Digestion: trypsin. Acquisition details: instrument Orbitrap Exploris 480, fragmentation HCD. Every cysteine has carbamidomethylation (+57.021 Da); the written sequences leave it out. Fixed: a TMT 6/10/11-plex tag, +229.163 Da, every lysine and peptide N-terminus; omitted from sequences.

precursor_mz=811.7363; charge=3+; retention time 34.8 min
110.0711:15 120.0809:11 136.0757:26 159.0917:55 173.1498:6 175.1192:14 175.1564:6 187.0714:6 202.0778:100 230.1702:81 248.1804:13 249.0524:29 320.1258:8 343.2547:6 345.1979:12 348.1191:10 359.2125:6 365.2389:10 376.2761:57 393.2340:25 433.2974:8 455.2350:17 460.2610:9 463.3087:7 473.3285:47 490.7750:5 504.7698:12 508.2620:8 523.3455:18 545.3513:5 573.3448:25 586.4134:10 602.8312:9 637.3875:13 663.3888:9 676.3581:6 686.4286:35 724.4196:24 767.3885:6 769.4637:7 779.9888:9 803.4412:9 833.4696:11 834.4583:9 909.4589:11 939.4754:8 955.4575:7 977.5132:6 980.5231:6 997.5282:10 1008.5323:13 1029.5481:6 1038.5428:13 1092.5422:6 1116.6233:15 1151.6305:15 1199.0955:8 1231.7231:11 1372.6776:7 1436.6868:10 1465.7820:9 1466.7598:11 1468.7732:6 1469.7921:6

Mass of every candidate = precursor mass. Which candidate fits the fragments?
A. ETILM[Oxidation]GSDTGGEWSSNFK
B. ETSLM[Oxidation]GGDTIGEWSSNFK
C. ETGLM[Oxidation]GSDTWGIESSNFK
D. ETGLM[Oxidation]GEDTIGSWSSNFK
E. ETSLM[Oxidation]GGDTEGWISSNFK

A, that is, ETILM[Oxidation]GSDTGGEWSSNFK.

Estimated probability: 99%
Peaks accounted for:
- 376.2761: y1
- 523.3455: y2
- 637.3875: y3
- 724.4196: y4
- 997.5282: y6
- 359.2125: b1
- 460.2610: b2
- 573.3448: b3
- 686.4286: b4
- 833.4696: b5
- 977.5132: b7
- 1092.5422: b8
- 1436.6868: b12
- 769.4637: b5-CH4SO
- 1372.6776: b12-CH4SO
- 545.3513: a3
- 120.0809: F immonium
- 159.0917: W immonium
- 230.1702: intact tag
Apparently also in the isolation window: YPNYTAVIPK (2+, m/z 812.48): y2 473.3285, y3 586.4134, b4 767.3885, b6 939.4754, b7 1038.5428, b8 1151.6305, y9 1231.7231